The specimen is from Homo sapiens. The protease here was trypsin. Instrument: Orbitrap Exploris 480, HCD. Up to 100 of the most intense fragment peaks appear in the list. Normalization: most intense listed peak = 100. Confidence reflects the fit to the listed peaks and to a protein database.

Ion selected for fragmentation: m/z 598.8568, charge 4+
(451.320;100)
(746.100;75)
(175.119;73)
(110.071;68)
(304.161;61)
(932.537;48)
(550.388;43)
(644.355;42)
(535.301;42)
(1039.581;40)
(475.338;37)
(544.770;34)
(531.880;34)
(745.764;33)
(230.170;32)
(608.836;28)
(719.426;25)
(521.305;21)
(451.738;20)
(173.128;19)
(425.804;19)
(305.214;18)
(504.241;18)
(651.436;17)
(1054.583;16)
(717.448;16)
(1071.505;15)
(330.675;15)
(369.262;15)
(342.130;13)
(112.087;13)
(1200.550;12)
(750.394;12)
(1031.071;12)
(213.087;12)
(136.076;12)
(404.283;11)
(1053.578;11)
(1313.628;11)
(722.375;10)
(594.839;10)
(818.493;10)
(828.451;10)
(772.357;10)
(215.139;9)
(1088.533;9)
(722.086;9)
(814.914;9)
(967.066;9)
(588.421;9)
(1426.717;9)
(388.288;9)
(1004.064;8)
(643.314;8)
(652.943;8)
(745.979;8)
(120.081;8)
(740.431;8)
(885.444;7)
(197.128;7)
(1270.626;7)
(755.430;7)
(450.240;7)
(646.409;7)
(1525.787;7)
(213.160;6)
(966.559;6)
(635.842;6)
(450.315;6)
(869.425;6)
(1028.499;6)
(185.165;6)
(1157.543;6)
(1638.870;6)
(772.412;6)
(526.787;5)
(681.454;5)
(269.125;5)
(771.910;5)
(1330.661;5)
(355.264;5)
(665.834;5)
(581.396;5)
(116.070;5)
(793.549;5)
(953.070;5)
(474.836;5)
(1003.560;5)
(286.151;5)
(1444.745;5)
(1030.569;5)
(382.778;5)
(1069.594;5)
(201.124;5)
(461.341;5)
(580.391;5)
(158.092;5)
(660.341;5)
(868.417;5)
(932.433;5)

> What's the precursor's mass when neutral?
The expression (m/z − 1.00728) × 4 evaluates to 2391.398 Da.

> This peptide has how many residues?
A total of 15 residues.

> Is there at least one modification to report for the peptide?
Yes, the peptide carries a TMTpro tag on the N-terminus and a TMTpro tag on K1.

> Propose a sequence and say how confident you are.
(+304.21)-K(+304.21)LVILEGELERAEER [0.99]

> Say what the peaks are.
immonium R-NH3: 112.087
y(1)-NH3: 158.092
y(1): 175.119
y(2)-H2O: 286.151
y(2): 304.161
whole tag: 305.214
y(5)++: 330.675
b(1)++: 369.262
b(2)++: 425.804
y(7)++: 451.738
b(3)++: 475.338
y(4): 504.241
b(4)++: 531.880
y(9)++: 544.770
b(5)++: 588.421
y(5)-NH3: 643.314
b(6)++: 652.943
y(5): 660.341
y(11)++: 665.834
b(7)++: 681.454
y(12)++: 722.375
b(8)++: 745.979
y(13)++: 771.910
y(6)-NH3: 772.357
y(13)++ isotope: 772.412
y(14)++: 828.451
y(7)-NH3: 885.444
y(9)-NH3: 1071.505
y(9): 1088.533
y(10)-NH3: 1200.550
y(11)-NH3: 1313.628
y(11): 1330.661
y(12)-NH3: 1426.717
y(13)-NH3: 1525.787
y(14)-NH3: 1638.870
Further peaks fit a co-eluting peptide: (+304.21)-VSLDVNHFAPDELTVK(+304.21), 4+, precursor 598.84. Ions: y(1) 451.320, y(2) 550.388, y(3) 651.436, b(4) 719.426, b(5) 818.493, b(6) 932.537, b(7) 1069.594